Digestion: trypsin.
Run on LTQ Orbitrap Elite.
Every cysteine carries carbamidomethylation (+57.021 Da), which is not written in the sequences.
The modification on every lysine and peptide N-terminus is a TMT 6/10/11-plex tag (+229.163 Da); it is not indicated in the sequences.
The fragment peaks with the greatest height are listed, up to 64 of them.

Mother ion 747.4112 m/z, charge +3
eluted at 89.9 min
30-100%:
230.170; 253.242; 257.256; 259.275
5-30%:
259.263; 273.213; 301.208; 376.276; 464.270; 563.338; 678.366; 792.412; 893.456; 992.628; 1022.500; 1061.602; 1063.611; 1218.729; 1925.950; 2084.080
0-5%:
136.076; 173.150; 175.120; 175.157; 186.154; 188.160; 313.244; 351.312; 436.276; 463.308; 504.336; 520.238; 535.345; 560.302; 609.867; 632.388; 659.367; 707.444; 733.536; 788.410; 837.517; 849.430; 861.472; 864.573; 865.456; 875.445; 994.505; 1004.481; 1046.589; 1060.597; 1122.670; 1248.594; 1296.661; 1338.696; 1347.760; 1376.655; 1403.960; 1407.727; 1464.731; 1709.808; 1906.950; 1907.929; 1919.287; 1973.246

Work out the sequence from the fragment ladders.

The neutral mass of the precursor (m/z 747.4112, 3+) is 2239.212 Da.

The y series is read from the C-terminus and starts from water plus a proton (19.018):
y1 376.276: +357.258 = K(+229.16)
y2 733.536: +357.260 = K(+229.16)
y3 864.573: +131.037 = M
y4 992.628: +128.055 = Q
y6 1218.729: +226.101 = a gap (could be E + P, in either order)
y7 1347.760: +129.031 = E
Last y ion to whole peptide (MH+): 892.46 = unidentified residues

Reading from the N-terminal end, the b series starts at a proton (1.007):
b1 301.208: +300.201 = A with the terminal +229.16
b2 464.270: +163.062 = Y
b3 563.338: +99.068 = V
b4 678.366: +115.028 = D
b5 792.412: +114.046 = N
b6 893.456: +101.044 = T
b7 1022.500: +129.044 = E
b9 1248.594: +226.094 = a gap (could be E + P, in either order)
b10 1376.655: +128.061 = Q
Spacing between the final b ion and MH+ minus water: 845.55 = unidentified residues

Together the steps give AYVDNTE[gap 226.094]QMKK, with each open stretch written as its mass.

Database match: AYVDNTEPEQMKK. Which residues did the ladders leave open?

Gap 226.094 -> PE (226.095)
Whole peptide: calculated 2239.213 Da, measured 2239.212.

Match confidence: 0.99
Identified fragments:
376.276 y1
733.536 y2
864.573 y3
992.628 y4
1218.729 y6
609.867 y6²⁺
1347.760 y7
301.208 b1
464.270 b2
563.338 b3
678.366 b4
792.412 b5
893.456 b6
1022.500 b7
1248.594 b9
1376.655 b10
875.445 b6-H2O
1004.481 b7-H2O
273.213 a1
436.276 a2
535.345 a3
865.456 a6
994.505 a7
136.076 immonium Y
230.170 intact tag